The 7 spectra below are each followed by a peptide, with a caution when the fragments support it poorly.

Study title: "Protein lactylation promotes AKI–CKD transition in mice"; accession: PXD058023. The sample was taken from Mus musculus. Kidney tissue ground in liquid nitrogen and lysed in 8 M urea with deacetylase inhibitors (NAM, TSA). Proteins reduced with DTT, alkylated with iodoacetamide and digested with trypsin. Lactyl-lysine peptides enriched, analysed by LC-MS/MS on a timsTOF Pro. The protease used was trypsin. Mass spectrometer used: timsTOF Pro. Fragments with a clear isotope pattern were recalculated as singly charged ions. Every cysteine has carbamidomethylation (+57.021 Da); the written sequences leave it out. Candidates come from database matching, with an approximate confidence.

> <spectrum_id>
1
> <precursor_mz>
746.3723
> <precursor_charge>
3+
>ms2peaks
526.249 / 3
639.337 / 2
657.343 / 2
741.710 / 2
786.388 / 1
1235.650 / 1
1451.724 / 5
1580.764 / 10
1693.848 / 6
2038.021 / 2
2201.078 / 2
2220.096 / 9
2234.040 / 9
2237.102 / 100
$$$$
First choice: EAEK(+86.04)LESEHPDQAQAILSR
How sure: long shot, 35%
Lower-ranked matches: nothing close
Identified fragments:
526.249	b4-H2O+
639.337	b5-H2O+
657.343	b5+
786.388	b6+
1235.650	y11+
1451.724	y13+
1580.764	y14+
1693.848	y15+
2237.102	precursor+

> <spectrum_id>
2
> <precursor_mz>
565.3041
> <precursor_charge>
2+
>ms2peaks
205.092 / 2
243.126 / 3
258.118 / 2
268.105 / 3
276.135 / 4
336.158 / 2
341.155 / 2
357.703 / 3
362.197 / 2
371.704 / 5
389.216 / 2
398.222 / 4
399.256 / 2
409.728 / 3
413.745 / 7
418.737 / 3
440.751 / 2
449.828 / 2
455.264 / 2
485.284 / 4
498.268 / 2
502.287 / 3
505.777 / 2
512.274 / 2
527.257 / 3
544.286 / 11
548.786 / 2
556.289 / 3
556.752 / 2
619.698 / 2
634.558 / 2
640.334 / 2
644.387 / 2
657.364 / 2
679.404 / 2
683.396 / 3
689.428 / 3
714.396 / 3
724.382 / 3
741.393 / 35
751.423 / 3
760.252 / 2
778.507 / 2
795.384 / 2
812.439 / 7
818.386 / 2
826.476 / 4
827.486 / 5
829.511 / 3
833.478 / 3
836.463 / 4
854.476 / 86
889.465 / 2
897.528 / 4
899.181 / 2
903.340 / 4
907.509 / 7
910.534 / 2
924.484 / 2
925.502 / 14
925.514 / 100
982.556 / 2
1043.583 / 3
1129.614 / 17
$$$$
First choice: FHLEK(+86.04)LAW
How sure: very likely, 90%
Lower-ranked matches: nothing close
Elemental formula: C56H80N12O13; Matched intensity: 60%; Organism: Mus musculus; Termini: one end was not made by the enzyme; Residues whose order the peaks leave open: F1-L3
Identified fragments:
276.135	y2+
362.197	b5-H2O++
389.216	y3+
398.222	b3+
418.737	b6-H2O++
527.257	b4+
714.396	y5-H2O+
741.393	b5+
826.476	a6+
836.463	b6-H2O+
854.476	b6+
907.509	b7-H2O+
925.514	b7+

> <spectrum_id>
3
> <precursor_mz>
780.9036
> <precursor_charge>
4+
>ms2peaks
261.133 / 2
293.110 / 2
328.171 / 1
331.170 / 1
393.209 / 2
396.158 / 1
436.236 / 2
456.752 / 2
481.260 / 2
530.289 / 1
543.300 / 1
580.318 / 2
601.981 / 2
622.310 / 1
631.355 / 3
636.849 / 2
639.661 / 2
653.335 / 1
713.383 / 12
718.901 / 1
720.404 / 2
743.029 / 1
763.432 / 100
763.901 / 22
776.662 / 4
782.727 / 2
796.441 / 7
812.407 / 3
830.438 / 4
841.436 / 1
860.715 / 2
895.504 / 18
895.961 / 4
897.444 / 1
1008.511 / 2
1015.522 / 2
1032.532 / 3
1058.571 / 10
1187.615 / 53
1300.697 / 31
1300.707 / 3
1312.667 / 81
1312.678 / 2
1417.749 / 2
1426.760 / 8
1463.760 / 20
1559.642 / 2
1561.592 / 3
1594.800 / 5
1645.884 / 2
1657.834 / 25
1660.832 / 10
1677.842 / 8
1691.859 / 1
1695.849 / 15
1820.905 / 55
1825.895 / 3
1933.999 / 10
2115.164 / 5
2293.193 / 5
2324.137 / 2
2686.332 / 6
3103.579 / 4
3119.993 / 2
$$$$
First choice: VVIHSPYVYEIYMTLPSENK(+86.04)HVYPR
How sure: toss-up, 40%
Lower-ranked matches: nothing close
Identified fragments:
396.158	int YMT
713.383	y11++
763.901	y12++
796.441	b7+
895.504	b8+
895.961	b15-H2O++
1058.571	b9+
1187.615	b10+
1300.697	b11+
1312.667	y10+
1463.760	b12+
1594.800	b13+
1657.834	y13+
1677.842	b14-H2O+
1695.849	b14+
1820.905	y14+
1933.999	y15+

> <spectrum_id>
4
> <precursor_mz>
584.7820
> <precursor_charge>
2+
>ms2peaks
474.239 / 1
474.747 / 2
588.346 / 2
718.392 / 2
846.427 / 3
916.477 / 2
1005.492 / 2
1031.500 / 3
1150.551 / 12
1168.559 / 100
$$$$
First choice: HDSPEDVK(+86.04)R
How sure: toss-up, 40%
Lower-ranked matches: nothing close
Identified fragments:
916.477	y7+
1031.500	y8+
1168.559	precursor+

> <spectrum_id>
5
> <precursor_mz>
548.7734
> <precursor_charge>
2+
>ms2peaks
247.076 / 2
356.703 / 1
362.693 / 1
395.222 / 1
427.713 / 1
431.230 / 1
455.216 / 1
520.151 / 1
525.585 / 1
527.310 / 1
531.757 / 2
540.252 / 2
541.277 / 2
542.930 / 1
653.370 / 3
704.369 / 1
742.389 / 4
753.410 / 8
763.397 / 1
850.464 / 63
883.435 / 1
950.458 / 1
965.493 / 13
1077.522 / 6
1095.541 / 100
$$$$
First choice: MDPTK(+86.04)QYK
How sure: long shot, 30%
Lower-ranked matches: MDPTKQYK(+86.04) (long shot, 10%)
The site of the modification is ambiguous.
Identified fragments (best match):
247.076	b2+
540.252	precursor-NH3++
753.410	y5+
850.464	y6+
965.493	y7+

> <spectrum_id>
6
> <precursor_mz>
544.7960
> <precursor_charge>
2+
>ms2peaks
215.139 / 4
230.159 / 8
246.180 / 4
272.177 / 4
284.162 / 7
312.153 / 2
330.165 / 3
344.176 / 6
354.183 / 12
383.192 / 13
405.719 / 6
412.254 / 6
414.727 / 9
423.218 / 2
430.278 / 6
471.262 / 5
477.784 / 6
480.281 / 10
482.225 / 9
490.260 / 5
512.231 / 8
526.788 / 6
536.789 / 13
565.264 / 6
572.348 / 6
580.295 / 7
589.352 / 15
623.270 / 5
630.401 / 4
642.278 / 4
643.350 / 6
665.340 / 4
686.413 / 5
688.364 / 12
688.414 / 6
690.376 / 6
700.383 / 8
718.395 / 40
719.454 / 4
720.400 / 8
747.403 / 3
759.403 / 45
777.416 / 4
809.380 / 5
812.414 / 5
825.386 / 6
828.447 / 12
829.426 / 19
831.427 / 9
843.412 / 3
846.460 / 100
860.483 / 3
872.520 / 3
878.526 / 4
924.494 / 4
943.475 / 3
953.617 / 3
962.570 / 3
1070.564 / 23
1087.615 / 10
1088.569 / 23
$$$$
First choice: ELQEK(+86.04)EVK
How sure: very likely, 90%
Lower-ranked matches: nothing close
Elemental formula: C47H81N11O18; Matched intensity: 41%; Organism: Mus musculus; Residues whose order the peaks leave open: K5-E6, V7-K8
Identified fragments:
215.139	a2+
246.180	y2+
414.727	y6-H2O++
471.262	y7-H2O++
480.281	y7++
482.225	b4-H2O+
589.352	y4+
700.383	y5-H2O+
718.395	y5+
825.386	b6-H2O+
828.447	y6-H2O+
829.426	y6-NH3+
843.412	b6+
846.460	y6+

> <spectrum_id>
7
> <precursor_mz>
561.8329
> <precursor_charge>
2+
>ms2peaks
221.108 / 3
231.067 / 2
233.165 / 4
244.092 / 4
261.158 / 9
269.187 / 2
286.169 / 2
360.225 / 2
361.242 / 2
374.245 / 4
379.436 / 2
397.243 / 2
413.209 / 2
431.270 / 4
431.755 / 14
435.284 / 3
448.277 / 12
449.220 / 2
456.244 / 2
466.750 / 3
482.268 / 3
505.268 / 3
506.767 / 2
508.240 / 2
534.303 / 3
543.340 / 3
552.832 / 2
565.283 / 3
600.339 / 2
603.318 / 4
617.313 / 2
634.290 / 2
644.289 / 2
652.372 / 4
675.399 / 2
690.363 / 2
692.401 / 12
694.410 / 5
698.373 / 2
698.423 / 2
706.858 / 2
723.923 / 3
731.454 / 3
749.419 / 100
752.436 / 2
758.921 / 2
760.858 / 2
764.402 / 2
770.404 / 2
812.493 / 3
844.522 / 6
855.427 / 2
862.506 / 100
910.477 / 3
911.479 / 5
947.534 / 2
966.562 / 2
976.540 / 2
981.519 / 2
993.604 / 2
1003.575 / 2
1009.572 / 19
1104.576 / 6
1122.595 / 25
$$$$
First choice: LFIGMISK(+86.04)K
How sure: likely, 80%
Lower-ranked matches: LFIGMISKK(+86.04) (long shot, 10%)
The site of the modification is ambiguous.
Organism: Mus musculus
Identified fragments (best match):
233.165	a2+
261.158	b2+
361.242	y2+
374.245	b3+
431.270	b4+
431.755	y7++
448.277	y3+
449.220	int FIGM
543.340	y4-H2O+
552.832	precursor-H2O++
675.399	b6+
692.401	y5+
749.419	y6+
862.506	y7+
976.540	b8+
1009.572	y8+